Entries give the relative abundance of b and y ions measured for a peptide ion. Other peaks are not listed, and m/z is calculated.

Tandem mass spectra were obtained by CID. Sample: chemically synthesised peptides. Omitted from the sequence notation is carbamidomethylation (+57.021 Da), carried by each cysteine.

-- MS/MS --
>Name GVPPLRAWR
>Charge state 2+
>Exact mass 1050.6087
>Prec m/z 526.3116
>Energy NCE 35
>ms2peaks
175.119 4 (y1)
361.198 1 (y2)
399.740 2 (y6²⁺)
432.235 2 (y3)
448.267 100 (y7²⁺)
497.801 4 (y8²⁺)
798.473 3 (y6)
877.504 7 (b8)
895.526 4 (y7)

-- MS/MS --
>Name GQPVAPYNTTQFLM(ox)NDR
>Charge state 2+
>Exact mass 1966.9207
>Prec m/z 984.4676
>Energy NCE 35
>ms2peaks
382.208 1 (b4)
453.246 8 (b5)
551.224 3 (y4)
664.308 3 (y5)
758.348 11 (y12²⁺)
793.867 13 (y13²⁺)
811.377 5 (y6)
891.928 100 (y15²⁺)
939.435 2 (y7)
1040.483 3 (y8)
1141.531 3 (y9)
1157.559 2 (b11)
1255.574 3 (y10)
1417.711 1 (b13)
1418.637 2 (y11)
1515.690 37 (y12)
1586.727 9 (y13)

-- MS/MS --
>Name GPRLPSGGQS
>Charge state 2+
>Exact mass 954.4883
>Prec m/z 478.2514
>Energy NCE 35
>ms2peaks
234.108 2 (y2)
311.183 4 (b3)
348.151 2 (y4)
361.701 4 (b8²⁺)
424.267 15 (b4)
425.730 100 (b9²⁺)
435.183 2 (y5)
521.319 2 (b5)
532.236 10 (y6)
608.352 5 (b6)
645.320 3 (y7)
665.373 7 (b7)
722.394 8 (b8)
850.453 1 (b9)

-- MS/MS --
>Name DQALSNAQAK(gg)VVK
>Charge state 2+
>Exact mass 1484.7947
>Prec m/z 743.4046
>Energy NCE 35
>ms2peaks
244.093 23 (b2)
246.181 5 (y2)
315.130 49 (b3)
345.250 17 (y3)
428.214 14 (b4)
429.264 2 (y7²⁺)
486.285 1 (y8²⁺)
515.246 8 (b5)
529.801 7 (y9²⁺)
571.283 1 (b10²⁺)
586.343 13 (y10²⁺)
587.388 21 (y4)
620.818 4 (b11²⁺)
621.862 42 (y11²⁺)
629.289 4 (b6)
658.425 24 (y5)
670.352 2 (b12²⁺)
685.891 7 (y12²⁺)
700.326 14 (b7)
786.483 30 (y6)
828.385 5 (b8)
857.520 30 (y7)
899.422 7 (b9)
971.563 37 (y8)
1058.595 100 (y9)
1141.560 12 (b10)
1171.679 24 (y10)
1240.628 8 (b11)
1242.716 13 (y11)
1339.696 13 (b12)

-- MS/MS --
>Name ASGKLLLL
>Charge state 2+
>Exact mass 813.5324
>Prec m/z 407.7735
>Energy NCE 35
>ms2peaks
132.102 22 (y1)
159.076 24 (b2)
245.186 33 (y2)
328.739 12 (y6²⁺)
342.226 23 (b7²⁺)
344.193 4 (b4)
358.270 2 (y3)
372.255 13 (y7²⁺)
457.277 3 (b5)
471.354 3 (y4)
570.361 43 (b6)
599.449 2 (y5)
656.471 83 (y6)
683.445 100 (b7)
743.503 11 (y7)

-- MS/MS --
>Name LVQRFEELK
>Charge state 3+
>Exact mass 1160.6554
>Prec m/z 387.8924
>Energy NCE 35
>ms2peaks
213.160 10 (b2)
260.197 5 (y2)
411.229 2 (y6²⁺)
451.740 3 (b7²⁺)
475.259 100 (y7²⁺)
524.793 18 (y8²⁺)

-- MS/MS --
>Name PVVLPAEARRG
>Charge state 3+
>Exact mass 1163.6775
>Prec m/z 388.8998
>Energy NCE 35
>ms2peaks
197.128 10 (b2)
230.143 11 (y4²⁺)
294.664 1 (y5²⁺)
296.197 3 (b3)
378.709 10 (y7²⁺)
409.281 1 (b4)
435.251 19 (y8²⁺)
459.279 3 (y4)
484.785 100 (y9²⁺)
534.320 22 (y10²⁺)
706.413 1 (b7)

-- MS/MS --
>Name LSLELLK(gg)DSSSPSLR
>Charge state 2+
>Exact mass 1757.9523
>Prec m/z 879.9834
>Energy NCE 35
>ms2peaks
288.203 2 (y2)
314.207 2 (b3)
367.196 1 (y7²⁺)
375.235 4 (y3)
424.709 2 (y8²⁺)
443.250 9 (b4)
456.282 1 (b7²⁺)
472.288 90 (y4)
513.795 3 (b8²⁺)
545.778 5 (y9²⁺)
556.334 15 (b5)
557.311 4 (b9²⁺)
559.320 47 (y5)
600.827 3 (b10²⁺)
602.320 5 (y10²⁺)
644.343 2 (b11²⁺)
646.352 26 (y6)
658.862 11 (y11²⁺)
669.418 13 (b6)
692.870 2 (b12²⁺)
723.383 18 (y12²⁺)
733.384 54 (y7)
736.386 4 (b13²⁺)
779.925 14 (y13²⁺)
823.441 33 (y14²⁺)
848.411 100 (y8)
911.556 31 (b7)
1026.583 22 (b8)
1090.549 66 (y9)
1113.615 15 (b9)
1200.647 23 (b10)
1203.633 36 (y10)
1287.679 37 (b11)
1316.717 15 (y11)
1384.732 3 (b12)
1445.759 2 (y12)
1471.764 2 (b13)
1584.848 14 (b14)

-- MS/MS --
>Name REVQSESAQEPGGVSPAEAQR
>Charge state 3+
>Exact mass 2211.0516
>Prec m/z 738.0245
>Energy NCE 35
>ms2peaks
303.178 1 (y2)
336.177 5 (y6²⁺)
374.215 6 (y3)
379.693 6 (y7²⁺)
385.219 3 (b3)
444.215 2 (b8²⁺)
503.257 5 (y4)
508.244 9 (b9²⁺)
513.278 7 (b4)
534.775 100 (y11²⁺)
572.765 64 (b10²⁺)
574.294 11 (y5)
599.297 13 (y12²⁺)
600.310 4 (b5)
621.291 4 (b11²⁺)
649.802 9 (b12²⁺)
663.326 6 (y13²⁺)
671.347 38 (y6)
678.313 17 (b13²⁺)
698.844 3 (y14²⁺)
727.847 74 (b14²⁺)
729.353 21 (b6)
758.379 77 (y7)
771.363 35 (b15²⁺)
816.385 4 (b7)
850.398 3 (y17²⁺)
855.408 4 (b17²⁺)
857.448 10 (y8)
887.422 11 (b8)
914.469 11 (y9)
919.929 13 (b18²⁺)
955.448 4 (b19²⁺)
971.490 7 (y10)
1015.480 14 (b9)
1019.477 9 (b20²⁺)
1068.543 64 (y11)
1144.523 68 (b10)
1197.586 5 (y12)
1355.619 2 (b13)
1454.687 2 (b14)
1541.719 1 (b15)

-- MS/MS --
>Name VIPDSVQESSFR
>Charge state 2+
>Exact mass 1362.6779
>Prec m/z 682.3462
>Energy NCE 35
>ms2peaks
576.270 100 (y10²⁺)
753.353 1 (y6)
868.441 2 (b8)
1151.533 10 (y10)

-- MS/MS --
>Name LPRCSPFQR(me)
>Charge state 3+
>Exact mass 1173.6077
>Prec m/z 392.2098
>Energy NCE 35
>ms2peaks
189.135 3 (y1)
211.144 1 (b2)
264.142 1 (b4²⁺)
281.161 39 (y4²⁺)
307.658 15 (b5²⁺)
317.193 18 (y2)
324.677 1 (y5²⁺)
356.184 30 (b6²⁺)
367.245 2 (b3)
429.718 8 (b7²⁺)
464.262 18 (y3)
482.743 14 (y7²⁺)
493.747 1 (b8²⁺)
531.269 100 (y8²⁺)
561.314 26 (y4)
614.308 16 (b5)

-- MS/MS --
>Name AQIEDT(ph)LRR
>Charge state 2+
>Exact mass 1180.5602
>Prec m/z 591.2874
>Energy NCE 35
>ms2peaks
175.119 17 (y1)
200.103 39 (b2)
313.187 35 (b3)
331.220 17 (y2)
370.676 3 (y5²⁺)
435.197 7 (y6²⁺)
442.230 56 (b4)
444.304 60 (y3)
491.740 100 (y7²⁺)
504.232 7 (b8²⁺)
555.769 24 (y8²⁺)
557.257 45 (b5)
625.318 58 (y4)
738.271 8 (b6)
740.345 42 (y5)
851.355 4 (b7)
869.388 31 (y6)
982.472 21 (y7)
1007.456 24 (b8)

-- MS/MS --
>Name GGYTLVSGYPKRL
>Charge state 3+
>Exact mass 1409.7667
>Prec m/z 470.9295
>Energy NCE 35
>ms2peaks
257.179 4 (y4²⁺)
278.114 10 (b3)
338.711 12 (y5²⁺)
367.221 10 (y6²⁺)
379.161 17 (b4)
410.737 25 (y7²⁺)
460.272 87 (y8²⁺)
492.245 15 (b5)
513.351 2 (y4)
516.814 53 (y9²⁺)
567.338 100 (y10²⁺)
591.314 4 (b6)
640.343 13 (b12²⁺)
648.869 59 (y11²⁺)
678.346 2 (b7)
735.367 2 (b8)